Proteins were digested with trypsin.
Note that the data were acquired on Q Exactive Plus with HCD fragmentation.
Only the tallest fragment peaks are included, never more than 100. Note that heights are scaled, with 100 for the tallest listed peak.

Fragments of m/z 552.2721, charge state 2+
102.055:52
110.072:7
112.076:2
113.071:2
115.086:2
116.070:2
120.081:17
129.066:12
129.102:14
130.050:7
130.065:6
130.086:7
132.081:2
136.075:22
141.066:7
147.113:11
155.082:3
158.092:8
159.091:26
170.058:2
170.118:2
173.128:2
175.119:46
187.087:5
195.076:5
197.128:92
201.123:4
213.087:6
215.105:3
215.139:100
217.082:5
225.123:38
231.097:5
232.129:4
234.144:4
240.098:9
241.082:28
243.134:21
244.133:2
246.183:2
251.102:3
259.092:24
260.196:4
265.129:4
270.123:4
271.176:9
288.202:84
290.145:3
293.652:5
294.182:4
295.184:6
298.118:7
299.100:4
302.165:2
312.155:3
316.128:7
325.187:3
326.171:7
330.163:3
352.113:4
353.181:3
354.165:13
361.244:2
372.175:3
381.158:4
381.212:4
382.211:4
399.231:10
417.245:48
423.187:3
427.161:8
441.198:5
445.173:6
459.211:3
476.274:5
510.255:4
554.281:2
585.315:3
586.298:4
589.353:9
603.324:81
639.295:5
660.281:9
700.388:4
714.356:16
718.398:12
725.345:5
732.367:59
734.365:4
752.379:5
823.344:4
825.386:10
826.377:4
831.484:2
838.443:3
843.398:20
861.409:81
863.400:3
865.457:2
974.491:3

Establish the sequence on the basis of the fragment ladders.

Given a precursor m/z of 552.2721 and a charge of 2+, the neutral mass equals 1102.530 Da.

y series read C-terminus first; origin at water plus a proton (19.018):
y1 175.119: +156.101 = R
y2 288.202: +113.083 = L/I
y3 417.245: +129.043 = E
y4 603.324: +186.079 = W
y5 732.367: +129.043 = E
y6 861.409: +129.042 = E
y7 974.491: +113.082 = L/I
Interval from the last y ion to the full peptide (MH+): 129.05 = E

b series, read from the N-terminus, beginning at a proton (1.007):
b2 243.134: +242.127 = possibly E + L/I, or K + N (order not shown)
b3 372.175: +129.041 = E

Answer: the peptide is ELEEWELR, with calculated mass 1102.529 Da. The masses do not tell L from I, so that choice is not read from the ladders.

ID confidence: near certain, 99%
Fragment annotation:
175.119	y1
288.202	y2
417.245	y3
603.324	y4
302.165	y4 2+
732.367	y5
861.409	y6
974.491	y7
243.134	b2
372.175	b3
158.092	y1-NH3
271.176	y2-NH3
399.231	y3-H2O
585.315	y4-H2O
586.298	y4-NH3
293.652	y4-NH3 2+
714.356	y5-H2O
843.398	y6-H2O
225.123	b2-H2O
354.165	b3-H2O
102.055	a1
215.139	a2
231.097	internal EE-CO
241.082	internal EE-H2O
259.092	internal EE
298.118	internal EW-H2O
316.128	internal EW
427.161	internal EEW-H2O
445.173	internal EEW
159.091	imm(W)